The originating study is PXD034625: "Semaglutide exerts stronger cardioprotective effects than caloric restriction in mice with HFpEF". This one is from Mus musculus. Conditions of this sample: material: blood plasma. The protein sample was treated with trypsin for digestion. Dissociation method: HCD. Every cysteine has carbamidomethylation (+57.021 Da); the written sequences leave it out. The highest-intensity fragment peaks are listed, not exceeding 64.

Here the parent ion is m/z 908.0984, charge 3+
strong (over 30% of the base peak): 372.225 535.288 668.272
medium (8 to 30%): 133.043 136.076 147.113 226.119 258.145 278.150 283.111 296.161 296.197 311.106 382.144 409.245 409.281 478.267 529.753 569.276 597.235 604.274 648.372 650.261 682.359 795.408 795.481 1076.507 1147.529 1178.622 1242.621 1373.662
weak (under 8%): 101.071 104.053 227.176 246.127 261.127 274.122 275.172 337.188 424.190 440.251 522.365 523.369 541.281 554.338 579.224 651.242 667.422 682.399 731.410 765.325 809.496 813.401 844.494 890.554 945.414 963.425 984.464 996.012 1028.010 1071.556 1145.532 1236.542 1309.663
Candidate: M[+15.9949]YASQAPPTLCLMGNYLM[+15.9949]IYPQK
Match confidence: very strong, 99%
PTMs: oxidation on M1 and oxidation on M18 | Elemental formula: C121H188N28O35S4 | Calculated mass: 2721.2675 Da | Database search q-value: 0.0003 | Measured neutral mass: 2721.273 Da | Residues whose order the peaks leave open: M1-Y2, S4-Q5, P8-T9, G14-N15, Y16-L17
Assignments:
- imm(Q), 101.071
- imm(M), 104.053
- imm(C(cam)), 133.043
- imm(Y), 136.076
- y1, 147.113
- int. PQ, 226.119
- int. LC-CO, 246.127
- y2-NH3, 258.145
- int. LM[+15.9949], 261.127
- int. LC, 274.122
- y2, 275.172
- int. PPT-H2O, 278.150
- a2, 283.111
- int. PPT, 296.161
- b2, 311.106
- y3, 372.225
- b3, 382.144
- int. PPTL, 409.245
- int. YLM[+15.9949], 424.190
- y4, 535.288
- int. PPTLC, 569.276
- b5-H2O, 579.224
- b5, 597.235
- b6-CH4SO, 604.274
- y5, 648.372
- b6-H2O, 650.261
- b6-NH3, 651.242
- b6, 668.272
- int. PPTLCL, 682.359
- y6-CH4SO, 731.410
- b7, 765.325
- y6, 795.408
- y7-CH4SO, 844.494
- b9-H2O, 945.414
- b9, 963.425
- y17-CH4SO^2+, 996.012
- y17^2+, 1028.010
- y8, 1071.556
- b10, 1076.507
- y10-CH4SO, 1178.622
- b11, 1236.542
- y10, 1242.621
- y11-CH4SO, 1309.663
- y11, 1373.662